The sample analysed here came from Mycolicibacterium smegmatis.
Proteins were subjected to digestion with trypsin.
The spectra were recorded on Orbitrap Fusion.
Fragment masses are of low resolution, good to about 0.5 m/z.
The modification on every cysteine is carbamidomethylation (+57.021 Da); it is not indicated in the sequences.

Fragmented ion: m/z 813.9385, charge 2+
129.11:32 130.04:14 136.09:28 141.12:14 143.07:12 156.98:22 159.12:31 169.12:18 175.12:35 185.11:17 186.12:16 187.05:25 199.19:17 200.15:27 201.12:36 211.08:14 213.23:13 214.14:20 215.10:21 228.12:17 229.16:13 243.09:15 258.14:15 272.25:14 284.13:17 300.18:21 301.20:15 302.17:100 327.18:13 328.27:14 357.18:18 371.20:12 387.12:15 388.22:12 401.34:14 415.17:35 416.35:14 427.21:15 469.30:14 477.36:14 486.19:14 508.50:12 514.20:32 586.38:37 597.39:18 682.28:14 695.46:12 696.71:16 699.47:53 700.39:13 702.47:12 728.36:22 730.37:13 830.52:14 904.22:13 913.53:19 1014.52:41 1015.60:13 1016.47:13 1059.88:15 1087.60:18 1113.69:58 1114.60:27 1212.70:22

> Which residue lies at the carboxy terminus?
The residue is arginine (R).

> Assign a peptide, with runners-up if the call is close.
{"DADLVVTVDIPSINR": 0.99}

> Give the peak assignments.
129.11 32 unknown
130.04 14 unknown
136.09 28 unknown
141.12 14 unknown
143.07 12 unknown
156.98 22 unknown
159.12 31 a2
169.12 18 b2-H2O
175.12 35 y1
185.11 17 unknown
186.12 16 unknown
187.05 25 b2
199.19 17 unknown
200.15 27 unknown
201.12 36 unknown
211.08 14 unknown
213.23 13 unknown
214.14 20 unknown
215.10 21 unknown
228.12 17 unknown
229.16 13 unknown
243.09 15 unknown
258.14 15 unknown
272.25 14 unknown
284.13 17 b3-H2O
300.18 21 unknown
301.20 15 unknown
302.17 100 b3
327.18 13 unknown
328.27 14 unknown
357.18 18 unknown
371.20 12 unknown
387.12 15 a4
388.22 12 unknown
401.34 14 unknown
415.17 35 b4
416.35 14 unknown
427.21 15 unknown
469.30 14 unknown
477.36 14 unknown
486.19 14 a5
508.50 12 unknown
514.20 32 b5
586.38 37 y5
597.39 18 unknown
682.28 14 unknown
695.46 12 unknown
696.71 16 unknown
699.47 53 y6
700.39 13 y6 M+1
702.47 12 unknown
728.36 22 unknown
730.37 13 unknown
830.52 14 unknown
904.22 13 unknown
913.53 19 y8
1014.52 41 y9
1015.60 13 y9 M+1
1016.47 13 unknown
1059.88 15 unknown
1087.60 18 unknown
1113.69 58 y10
1114.60 27 y10 M+1
1212.70 22 y11

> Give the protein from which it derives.
DHH family protein (MSMEG_2630, A0QVM9), residues 102 to 116 (shared; other genes: 1).